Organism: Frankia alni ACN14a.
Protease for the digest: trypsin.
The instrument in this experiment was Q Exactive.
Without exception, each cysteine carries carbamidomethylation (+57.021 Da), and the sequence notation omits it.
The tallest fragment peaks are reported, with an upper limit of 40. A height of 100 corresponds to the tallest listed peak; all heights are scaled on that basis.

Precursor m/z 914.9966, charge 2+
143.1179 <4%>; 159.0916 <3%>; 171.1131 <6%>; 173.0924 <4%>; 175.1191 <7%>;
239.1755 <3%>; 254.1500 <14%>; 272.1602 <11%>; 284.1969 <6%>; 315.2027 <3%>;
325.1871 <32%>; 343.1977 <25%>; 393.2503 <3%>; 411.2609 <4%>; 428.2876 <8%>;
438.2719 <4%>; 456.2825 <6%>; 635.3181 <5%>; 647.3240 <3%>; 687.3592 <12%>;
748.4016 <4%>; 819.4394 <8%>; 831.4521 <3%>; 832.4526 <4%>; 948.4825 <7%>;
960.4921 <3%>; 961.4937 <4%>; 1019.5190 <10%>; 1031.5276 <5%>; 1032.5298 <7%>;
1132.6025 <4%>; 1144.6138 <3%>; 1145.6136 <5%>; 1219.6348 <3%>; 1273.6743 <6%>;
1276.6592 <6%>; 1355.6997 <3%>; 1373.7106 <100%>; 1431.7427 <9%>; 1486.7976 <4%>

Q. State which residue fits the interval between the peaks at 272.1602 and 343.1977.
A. Measured gap 71.0375 versus residue mass 71.0371: a match to alanine (A).

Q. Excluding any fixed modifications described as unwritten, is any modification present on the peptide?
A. No, there is none to report.

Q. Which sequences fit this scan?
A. GITALPGSLAEAITVMER [very high, 99%]

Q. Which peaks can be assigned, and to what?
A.
- y13, 1373.7106
- b4-H2O, 325.1871
- b4, 343.1977
- b3-H2O, 254.1500
- y13++, 687.3592
- b3, 272.1602
- y9, 1019.5190
- y7, 819.4394
- a5, 428.2876
- y8, 948.4825
- y1, 175.1191
- b2, 171.1131
- b5, 456.2825
- y12, 1276.6592
- y5, 635.3181
- a2, 143.1179
- y10, 1132.6025
- y6, 748.4016
- y14, 1486.7976
- b5-H2O, 438.2719
- int TA, 173.0924
- y11, 1219.6348
- a4, 315.2027
- y13-H2O, 1355.6997

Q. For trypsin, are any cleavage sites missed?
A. No, none.